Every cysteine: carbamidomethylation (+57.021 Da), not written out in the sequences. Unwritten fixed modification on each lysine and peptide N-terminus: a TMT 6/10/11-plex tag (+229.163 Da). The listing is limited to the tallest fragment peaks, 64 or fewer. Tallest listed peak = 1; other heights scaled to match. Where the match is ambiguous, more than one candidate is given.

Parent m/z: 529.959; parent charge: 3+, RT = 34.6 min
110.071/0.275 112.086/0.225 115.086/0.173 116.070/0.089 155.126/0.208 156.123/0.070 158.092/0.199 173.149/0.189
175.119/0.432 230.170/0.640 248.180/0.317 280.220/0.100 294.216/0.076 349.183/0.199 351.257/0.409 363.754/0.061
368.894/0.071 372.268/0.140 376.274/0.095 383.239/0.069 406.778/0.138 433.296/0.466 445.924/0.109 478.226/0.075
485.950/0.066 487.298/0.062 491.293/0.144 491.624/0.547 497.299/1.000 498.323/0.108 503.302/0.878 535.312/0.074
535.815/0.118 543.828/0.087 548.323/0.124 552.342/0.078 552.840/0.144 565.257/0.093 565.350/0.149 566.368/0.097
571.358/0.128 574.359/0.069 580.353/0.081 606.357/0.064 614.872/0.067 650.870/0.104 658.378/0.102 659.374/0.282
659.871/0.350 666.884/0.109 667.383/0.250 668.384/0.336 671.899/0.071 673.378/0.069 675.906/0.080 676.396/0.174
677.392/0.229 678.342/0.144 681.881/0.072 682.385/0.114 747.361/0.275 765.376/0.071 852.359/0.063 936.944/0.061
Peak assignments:
- R-NH3 immonium, 112.086
- y(1)-NH3, 158.092
- y(1), 175.119
- cleaved tag, 230.170
- b(1)^2+, 294.216
- y(3), 349.183
- b(2)-NH3^2+, 363.754
- b(2)^2+, 372.268
- b(3)-H3PO4^2+, 406.778
- y(4), 478.226
- precursor-H3PO4^3+, 497.299
- b(4)-H2O^2+, 503.302
- y(5), 565.257
- b(6)-H3PO4^2+, 571.358
- b(7)-H3PO4^2+, 614.872
- y(6), 678.342
- y(7)-H3PO4, 747.361
Match: KRS[+79.9663]ISESSR
Probability: 0.99
Mods: phosphorylation on S3
Formula: C57[13C]8H117N18[15N]2O23P
Calculated monoisotopic mass: 1586.8547 Da
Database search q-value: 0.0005
Protein: Pinin (PNN, Q9H307)
Species: Homo sapiens
Residues whose order the peaks leave open: none

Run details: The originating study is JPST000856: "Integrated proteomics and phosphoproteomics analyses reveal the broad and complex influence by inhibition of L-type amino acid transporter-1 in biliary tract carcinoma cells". Sample from Homo sapiens. Experimental condition: strain: HuCCT1; material: biliary tract cancer cells; extract: IMAC phosphopeptide enrichment. Proteins were proteolysed with trypsin. MS/MS acquired on Q Exactive.